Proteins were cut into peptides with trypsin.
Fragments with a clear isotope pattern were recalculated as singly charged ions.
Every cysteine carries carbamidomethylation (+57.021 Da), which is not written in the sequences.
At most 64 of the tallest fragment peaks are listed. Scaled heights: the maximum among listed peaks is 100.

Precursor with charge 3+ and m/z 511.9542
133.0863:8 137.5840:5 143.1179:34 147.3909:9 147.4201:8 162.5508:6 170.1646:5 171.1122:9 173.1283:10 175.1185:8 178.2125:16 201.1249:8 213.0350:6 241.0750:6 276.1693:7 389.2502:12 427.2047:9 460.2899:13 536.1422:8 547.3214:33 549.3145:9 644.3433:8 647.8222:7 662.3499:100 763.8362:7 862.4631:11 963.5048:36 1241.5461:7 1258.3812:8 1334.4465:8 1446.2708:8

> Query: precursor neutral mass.
Subtract 1.00728 from the m/z and multiply the result by 3: 1532.841 Da.

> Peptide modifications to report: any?
No, there is none to report.

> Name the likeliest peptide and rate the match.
{"GLTSLVTSIDSALTR": "almost certain, 99%"}

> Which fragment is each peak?
143.1179 -> a2 | 171.1122 -> b2 | 173.1283 -> internal SL-CO | 175.1185 -> y1 | 201.1249 -> internal SL | 276.1693 -> y2 | 389.2502 -> y3 | 460.2899 -> y4 | 547.3214 -> y5 | 644.3433 -> y6-H2O | 662.3499 -> y6 | 862.4631 -> y8 | 963.5048 -> y9

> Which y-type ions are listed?
y1, y2, y3, y4, y5, y6, y8 and y9.